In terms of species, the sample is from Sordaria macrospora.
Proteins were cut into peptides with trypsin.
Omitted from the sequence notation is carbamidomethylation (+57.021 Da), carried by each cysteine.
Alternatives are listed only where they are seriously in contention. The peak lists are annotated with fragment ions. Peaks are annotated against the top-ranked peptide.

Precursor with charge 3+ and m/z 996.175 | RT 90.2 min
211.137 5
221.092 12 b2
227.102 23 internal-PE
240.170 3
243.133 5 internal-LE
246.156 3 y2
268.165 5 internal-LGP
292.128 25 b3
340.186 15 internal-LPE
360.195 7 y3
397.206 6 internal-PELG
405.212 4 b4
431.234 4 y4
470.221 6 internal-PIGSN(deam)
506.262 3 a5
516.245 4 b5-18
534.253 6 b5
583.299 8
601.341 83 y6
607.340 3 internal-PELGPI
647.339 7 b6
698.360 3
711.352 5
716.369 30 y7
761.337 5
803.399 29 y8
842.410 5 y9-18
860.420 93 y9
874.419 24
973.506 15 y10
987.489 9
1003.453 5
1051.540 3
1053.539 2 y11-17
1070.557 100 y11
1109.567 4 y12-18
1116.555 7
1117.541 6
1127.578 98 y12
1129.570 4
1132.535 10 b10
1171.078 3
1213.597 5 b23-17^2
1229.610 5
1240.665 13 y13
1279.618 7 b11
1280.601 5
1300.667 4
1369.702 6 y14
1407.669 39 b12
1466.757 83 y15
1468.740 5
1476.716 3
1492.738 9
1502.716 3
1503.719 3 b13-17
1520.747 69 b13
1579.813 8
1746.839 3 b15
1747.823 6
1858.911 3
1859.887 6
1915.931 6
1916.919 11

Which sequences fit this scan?
GYALELYQGHFQLPELGPIGSN(deam)GLANAR - 99%

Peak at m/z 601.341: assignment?
Peak at m/z 601.341, assigned y6: the last 6 residues (GLANAR), charge 1+.

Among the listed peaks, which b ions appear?
b2, b3, b4, b5, b6, b10, b11, b12, b13 and b15.

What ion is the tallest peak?
The peak at m/z 1070.557 is the ion y11, which here means the last 11 residues (PIGSNGLANAR), charge 1+.

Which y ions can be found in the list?
y2, y3, y4, y6, y7, y8, y9, y10, y11, y12, y13, y14 and y15.